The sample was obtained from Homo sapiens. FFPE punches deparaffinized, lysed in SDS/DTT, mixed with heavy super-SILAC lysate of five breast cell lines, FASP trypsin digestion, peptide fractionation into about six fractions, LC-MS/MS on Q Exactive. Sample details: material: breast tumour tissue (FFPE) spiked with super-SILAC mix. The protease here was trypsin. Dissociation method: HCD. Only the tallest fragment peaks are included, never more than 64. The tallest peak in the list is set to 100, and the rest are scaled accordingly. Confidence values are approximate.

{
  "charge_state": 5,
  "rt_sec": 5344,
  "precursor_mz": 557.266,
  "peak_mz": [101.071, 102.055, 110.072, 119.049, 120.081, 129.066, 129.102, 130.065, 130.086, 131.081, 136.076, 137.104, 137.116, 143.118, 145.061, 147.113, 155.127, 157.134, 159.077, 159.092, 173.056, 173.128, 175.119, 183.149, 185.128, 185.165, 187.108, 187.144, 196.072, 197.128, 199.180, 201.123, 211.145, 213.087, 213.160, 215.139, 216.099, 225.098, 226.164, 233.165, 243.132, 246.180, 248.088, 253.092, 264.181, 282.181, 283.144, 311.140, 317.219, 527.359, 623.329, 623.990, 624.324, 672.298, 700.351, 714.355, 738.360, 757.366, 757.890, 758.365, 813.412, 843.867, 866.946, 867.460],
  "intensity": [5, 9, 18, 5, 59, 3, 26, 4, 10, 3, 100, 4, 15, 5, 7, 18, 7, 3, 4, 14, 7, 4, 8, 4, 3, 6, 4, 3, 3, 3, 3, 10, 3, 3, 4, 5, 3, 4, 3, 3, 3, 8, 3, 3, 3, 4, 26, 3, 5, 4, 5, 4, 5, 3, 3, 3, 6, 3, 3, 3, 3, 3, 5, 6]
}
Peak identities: 147.113 y1 +K, 246.180 y2 +V, 317.219 y3 +A, 527.359 y5 +PL, 264.181 y5++, 866.946 y15++, 623.990 y16+++ +H, 700.351 y18+++ +N[+0.9840]N, 738.360 y20+++ +GG, 311.140 b2 +YF, 129.102 y1-H2O, 130.086 y1-NH3, 283.144 a2, 131.081 internal TG-CO, 145.061 internal GS, 157.134 internal LA-CO, 159.077 internal TG, 173.056 internal DG, 183.149 internal PL-CO, 185.128 internal LA, 211.145 internal PL, 282.181 internal PLA, 102.055 imm(E), 110.072 imm(H), 120.081 imm(F), 136.076 imm(Y), 624.324 y16+++ isotope
First choice: YFDGSGGN[+0.9840]NHAVEHYRETGYPLAVK
Posterior probability: 0.35
Competing matches: YFDGSGGNN[+0.9840]HAVEHYRETGYPLAVK - 0.35; YFDGSGGNNHAVEHYRETGYPLAVK as its M+1 isotope - 0.15
From protein: Ubiquitin carboxyl-terminal hydrolase 5 (USP5, P45974) | Protein positions: 223-247